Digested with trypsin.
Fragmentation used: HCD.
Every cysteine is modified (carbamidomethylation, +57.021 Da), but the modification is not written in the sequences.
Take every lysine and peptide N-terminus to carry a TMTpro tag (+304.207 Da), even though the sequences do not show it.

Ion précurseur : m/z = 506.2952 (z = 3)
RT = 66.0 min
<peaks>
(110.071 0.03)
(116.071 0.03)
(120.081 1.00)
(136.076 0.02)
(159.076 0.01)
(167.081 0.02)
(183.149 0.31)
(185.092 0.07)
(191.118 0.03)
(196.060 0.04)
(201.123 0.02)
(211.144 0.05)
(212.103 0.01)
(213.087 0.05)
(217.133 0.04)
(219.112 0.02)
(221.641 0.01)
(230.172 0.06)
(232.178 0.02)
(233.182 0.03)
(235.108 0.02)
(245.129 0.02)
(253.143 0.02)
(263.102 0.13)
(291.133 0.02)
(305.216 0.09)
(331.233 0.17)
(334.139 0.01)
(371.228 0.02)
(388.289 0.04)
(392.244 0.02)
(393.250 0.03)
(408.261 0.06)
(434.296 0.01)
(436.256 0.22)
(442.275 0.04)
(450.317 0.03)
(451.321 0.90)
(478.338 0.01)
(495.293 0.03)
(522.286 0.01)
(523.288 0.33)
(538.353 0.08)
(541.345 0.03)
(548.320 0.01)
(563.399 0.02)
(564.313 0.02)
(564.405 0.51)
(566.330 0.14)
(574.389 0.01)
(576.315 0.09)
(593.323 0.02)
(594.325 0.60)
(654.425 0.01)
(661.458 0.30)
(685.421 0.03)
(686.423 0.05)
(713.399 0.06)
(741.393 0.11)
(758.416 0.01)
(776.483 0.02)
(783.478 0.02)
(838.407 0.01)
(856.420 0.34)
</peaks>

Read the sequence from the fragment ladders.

Converting the precursor at m/z 506.2952 (3+) to neutral mass gives 1515.864 Da.

y-ion ladder, read starting at the C-terminus, from H2O plus a proton (19.018):
y1 451.321: +432.303 = K(+304.21)
y2 564.405: +113.084 = L/I
y3 661.458: +97.053 = P
y4 776.483: +115.025 = D
From the end of the y ladder to the whole peptide (MH+): 740.39 = a stretch that the mass alone does not identify

With a proton (1.007) as the starting point, the b ladder from the N-terminus reads:
b1 436.256: +435.249 = M with the terminal +304.21
b2 523.288: +87.032 = S
b3 594.325: +71.037 = A
b4 741.393: +147.068 = F
b5 856.420: +115.027 = D
Subtracting water and the last b ion from MH+: 642.44 = a stretch that the mass alone does not identify

Match: MSAFDPLK, calculated mass 1515.862 Da. The mass differences alone cannot distinguish L from I.

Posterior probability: 99%
Assignments: 120.081 = immonium F, 451.321 = y_1+, 594.325 = b_3+, 564.405 = y_2+, 856.420 = b_5+, 523.288 = b_2+, 183.149 = internal PL-CO, 661.458 = y_3+, 436.256 = b_1+, 331.233 = y_3++, 566.330 = a_3+, 263.102 = internal FD, 741.393 = b_4+, 305.216 = tag ion, 576.315 = b_3-H2O+, 185.092 = internal DP-CO, 713.399 = a_4+, 408.261 = a_1+, 211.144 = internal PL, 213.087 = internal DP, 191.118 = internal AF-CO, 495.293 = a_2+, 776.483 = y_4+, 219.112 = internal AF, 235.108 = internal FD-CO, 838.407 = b_5-H2O+, 159.076 = internal SA, 434.296 = y_1-NH3+, 334.139 = internal AFD